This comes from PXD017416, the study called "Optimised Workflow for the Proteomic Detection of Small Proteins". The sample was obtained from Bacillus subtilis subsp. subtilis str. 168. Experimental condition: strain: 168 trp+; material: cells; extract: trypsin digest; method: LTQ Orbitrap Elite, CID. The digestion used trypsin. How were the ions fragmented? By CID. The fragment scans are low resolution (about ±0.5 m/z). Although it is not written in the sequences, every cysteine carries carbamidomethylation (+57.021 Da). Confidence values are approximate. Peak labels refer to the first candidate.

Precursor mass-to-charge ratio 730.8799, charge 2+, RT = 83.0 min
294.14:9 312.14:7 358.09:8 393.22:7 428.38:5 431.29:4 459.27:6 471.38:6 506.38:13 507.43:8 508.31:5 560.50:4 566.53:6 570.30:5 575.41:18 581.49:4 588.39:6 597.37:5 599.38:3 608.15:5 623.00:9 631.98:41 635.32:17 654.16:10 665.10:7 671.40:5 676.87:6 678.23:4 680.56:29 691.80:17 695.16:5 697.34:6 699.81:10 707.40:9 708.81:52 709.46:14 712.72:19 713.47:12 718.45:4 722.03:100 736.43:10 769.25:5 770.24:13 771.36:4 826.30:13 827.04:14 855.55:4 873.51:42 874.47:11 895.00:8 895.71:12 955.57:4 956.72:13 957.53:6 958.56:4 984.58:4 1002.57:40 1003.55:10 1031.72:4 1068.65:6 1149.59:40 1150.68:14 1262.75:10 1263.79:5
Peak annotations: 393.22 -> y3 +FAR; 506.38 -> y4 +L; 635.32 -> y5 +E; 736.43 -> y6 +T; 873.51 -> y7 +H; 1002.57 -> y8 +E; 1149.59 -> y9 +F; 575.41 -> y9²⁺; 1262.75 -> y10 +I; 631.98 -> y10²⁺; 680.56 -> y11²⁺ +P; 312.14 -> b3 +TPI; 459.27 -> b4 +F; 588.39 -> b5 +E; 955.57 -> b8 +HTE; 1068.65 -> b9 +L; 718.45 -> y6-H2O; 855.55 -> y7-H2O; 984.58 -> y8-H2O; 623.00 -> y10-H2O²⁺; 294.14 -> b3-H2O; 570.30 -> b5-H2O; 707.40 -> b6-H2O; 431.29 -> a4; 560.50 -> a5; 722.03 -> precursor-H2O²⁺; 874.47 -> y7 isotope; 1003.55 -> y8 isotope; 1150.68 -> y9 isotope; 1263.79 -> y10 isotope
Candidates: {"TPIFEHTELFAR": "high"}
Elemental formula: C68H101N17O19; Theoretical neutral mass: 1459.7460 Da; Precursor error: -0.5 ppm; Share of listed intensity explained: 61%; Backbone bonds with an ion: 9 of 11; From protein: Histidine--tRNA ligase (hisS, O32039); Position in protein: 41-52; Protein's organism: Bacillus subtilis; Precursor neutral mass: 1459.745 Da; Order taken from the database: F10-R12